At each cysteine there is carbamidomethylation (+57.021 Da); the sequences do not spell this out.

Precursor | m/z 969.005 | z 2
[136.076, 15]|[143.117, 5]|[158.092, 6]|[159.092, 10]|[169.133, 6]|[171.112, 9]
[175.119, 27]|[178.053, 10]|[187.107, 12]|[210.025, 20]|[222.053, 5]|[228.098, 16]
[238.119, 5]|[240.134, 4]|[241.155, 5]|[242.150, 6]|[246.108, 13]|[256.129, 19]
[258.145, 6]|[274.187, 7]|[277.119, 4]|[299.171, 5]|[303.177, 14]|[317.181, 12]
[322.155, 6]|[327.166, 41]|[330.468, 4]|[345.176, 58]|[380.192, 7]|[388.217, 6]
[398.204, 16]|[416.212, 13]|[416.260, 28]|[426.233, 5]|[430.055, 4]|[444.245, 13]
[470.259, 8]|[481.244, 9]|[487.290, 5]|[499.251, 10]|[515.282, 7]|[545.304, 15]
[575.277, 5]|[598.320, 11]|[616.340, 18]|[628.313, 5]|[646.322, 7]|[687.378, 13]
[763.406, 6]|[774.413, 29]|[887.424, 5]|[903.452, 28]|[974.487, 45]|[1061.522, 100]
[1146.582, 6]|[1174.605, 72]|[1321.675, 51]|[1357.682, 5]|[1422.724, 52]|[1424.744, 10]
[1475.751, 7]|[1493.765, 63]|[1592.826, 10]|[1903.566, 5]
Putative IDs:
  VSSAVATFLSAESAAELQR 99%
Modified residues: none | Elemental formula: C83H137N23O30 | Matched intensity: 77% | Bond coverage: 15 of 18 | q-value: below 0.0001 | Organism: Leishmania tarentolae | Stretches of unproven order: V1-S2, S3-A4, T7-F8
Interpreted peaks:
[136.076, 15] = n/a|[143.117, 5] = internal AV-CO|[158.092, 6] = y1-NH3|[159.092, 10] = n/a|[169.133, 6] = n/a|[171.112, 9] = internal AV
[175.119, 27] = y1|[178.053, 10] = n/a|[187.107, 12] = b2|[210.025, 20] = n/a|[222.053, 5] = n/a|[228.098, 16] = internal SSA-H2O
[238.119, 5] = n/a|[240.134, 4] = internal SAV-H2O|[241.155, 5] = n/a|[242.150, 6] = internal LQ|[246.108, 13] = internal SSA|[256.129, 19] = b3-H2O
[258.145, 6] = internal SAV|[274.187, 7] = n/a|[277.119, 4] = n/a|[299.171, 5] = n/a|[303.177, 14] = y2|[317.181, 12] = a4
[322.155, 6] = n/a|[327.166, 41] = b4-H2O|[330.468, 4] = n/a|[345.176, 58] = b4|[380.192, 7] = n/a|[388.217, 6] = n/a
[398.204, 16] = n/a|[416.212, 13] = n/a|[416.260, 28] = y3|[426.233, 5] = b5-H2O|[430.055, 4] = n/a|[444.245, 13] = b5
[470.259, 8] = n/a|[481.244, 9] = n/a|[487.290, 5] = a6|[499.251, 10] = n/a|[515.282, 7] = b6|[545.304, 15] = y4
[575.277, 5] = n/a|[598.320, 11] = b7-H2O|[616.340, 18] = n/a|[628.313, 5] = n/a|[646.322, 7] = n/a|[687.378, 13] = y6
[763.406, 6] = b8|[774.413, 29] = y7|[887.424, 5] = n/a|[903.452, 28] = y8|[974.487, 45] = y9|[1061.522, 100] = y10
[1146.582, 6] = n/a|[1174.605, 72] = y11|[1321.675, 51] = b14|[1357.682, 5] = n/a|[1422.724, 52] = y13|[1424.744, 10] = n/a
[1475.751, 7] = y14-H2O|[1493.765, 63] = y14|[1592.826, 10] = y15|[1903.566, 5] = n/a

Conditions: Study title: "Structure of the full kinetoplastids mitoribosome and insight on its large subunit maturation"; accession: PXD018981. The study covers Leishmania tarentolae and Trypanosoma cruzi cruzi. For digestion, trypsin was used. These are HCD spectra acquired on Q Exactive.